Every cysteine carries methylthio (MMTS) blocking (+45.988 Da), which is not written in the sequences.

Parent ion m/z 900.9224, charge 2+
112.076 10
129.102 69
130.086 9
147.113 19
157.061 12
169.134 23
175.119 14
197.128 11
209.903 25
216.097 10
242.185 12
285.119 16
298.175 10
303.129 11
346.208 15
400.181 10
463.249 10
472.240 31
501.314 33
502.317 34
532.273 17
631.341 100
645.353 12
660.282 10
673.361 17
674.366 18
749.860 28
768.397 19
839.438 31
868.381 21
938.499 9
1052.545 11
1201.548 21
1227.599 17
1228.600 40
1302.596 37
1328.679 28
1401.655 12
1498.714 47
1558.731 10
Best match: SSQPVTCNVAHPATNTK, 99%
PTMs: only the fixed ones
Elemental formula: C73H121N23O26S2
Calculated monoisotopic mass: 1799.8295 Da
Mass error: +0.4 ppm
Matched intensity: 60%
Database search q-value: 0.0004
Peptide ends: one end was not made by the enzyme
Order not fixed by the main ion series: S1-Q3, P12-A13, T14-T16
Ions assigned: 129.102 = y1-H2O, 130.086 = y1-NH3, 147.113 = y1, 157.061 = b2-H2O, 169.134 = int(PV-CO), 197.128 = int(PV), 216.097 = int(SQ), 285.119 = b3-H2O, 298.175 = int(PVT), 303.129 = b3, 400.181 = b4, 463.249 = y4, 631.341 = y6, 660.282 = int(PVTCNV), 749.860 = y14++, 768.397 = y7, 839.438 = y8, 938.499 = y9, 1052.545 = y10, 1201.548 = y11, 1302.596 = y12, 1401.655 = y13, 1498.714 = y14

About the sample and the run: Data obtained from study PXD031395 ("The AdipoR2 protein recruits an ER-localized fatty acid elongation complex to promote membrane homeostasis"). The study covers Caenorhabditis elegans and Homo sapiens. Conditions of this sample: strain: HEK293; material: cells; extract: anti-HA immunoprecipitate; method: Q Exactive HF, HCD. The digest was prepared with trypsin. Tandem mass spectra were obtained by HCD.